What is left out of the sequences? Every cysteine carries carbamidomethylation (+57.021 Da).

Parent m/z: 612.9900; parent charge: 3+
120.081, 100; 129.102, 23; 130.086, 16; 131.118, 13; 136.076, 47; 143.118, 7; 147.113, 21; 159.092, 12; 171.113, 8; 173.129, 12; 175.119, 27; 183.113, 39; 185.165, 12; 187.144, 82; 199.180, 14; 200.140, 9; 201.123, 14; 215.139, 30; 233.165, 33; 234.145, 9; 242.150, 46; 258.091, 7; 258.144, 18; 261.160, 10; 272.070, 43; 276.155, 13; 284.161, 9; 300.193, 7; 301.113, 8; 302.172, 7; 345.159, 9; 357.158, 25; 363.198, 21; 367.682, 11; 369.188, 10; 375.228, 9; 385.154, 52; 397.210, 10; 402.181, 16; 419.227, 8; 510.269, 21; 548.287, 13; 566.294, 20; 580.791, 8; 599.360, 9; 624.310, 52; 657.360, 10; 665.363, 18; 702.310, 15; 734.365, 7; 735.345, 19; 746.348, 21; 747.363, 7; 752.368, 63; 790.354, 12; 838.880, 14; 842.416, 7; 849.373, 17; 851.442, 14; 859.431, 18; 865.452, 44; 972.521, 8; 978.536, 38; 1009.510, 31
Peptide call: LFN(+0.98)GQQGIIIQNFSTR (prob. 0.80); LFNGQ(+0.98)QGIIIQNFSTR (prob. 0.10); LFNGQQ(+0.98)GIIIQNFSTR (prob. 0.10)
The doubt is over which residue is modified.
Protein match: Neuronal growth regulator 1 (NEGR1, Q7Z3B1) | Position in protein: 264-279 | Measured neutral mass: 1835.948 Da
Peak assignments, assuming the first:
175.119: y1
363.198: y3
510.269: y4
624.310: y5
752.368: y6
865.452: y7
978.536: y8
261.160: b2
746.348: b7
859.431: b8
972.521: b9
734.365: y6-H2O
735.345: y6-NH3
367.682: y6-H2O 2+
233.165: a2
301.113: int(N(+0.98)GQ)
120.081: F immonium

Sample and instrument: Sample species: Homo sapiens. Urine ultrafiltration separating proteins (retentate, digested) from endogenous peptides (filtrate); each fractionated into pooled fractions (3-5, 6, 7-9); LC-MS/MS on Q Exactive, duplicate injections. Sample conditions: material: urine; clinical group: healthy; extract: protein fraction (ultrafiltration retentate, digested); fraction: fraction 3-5; method: LC-MS/MS, Q Exactive. Ions fragmented via HCD.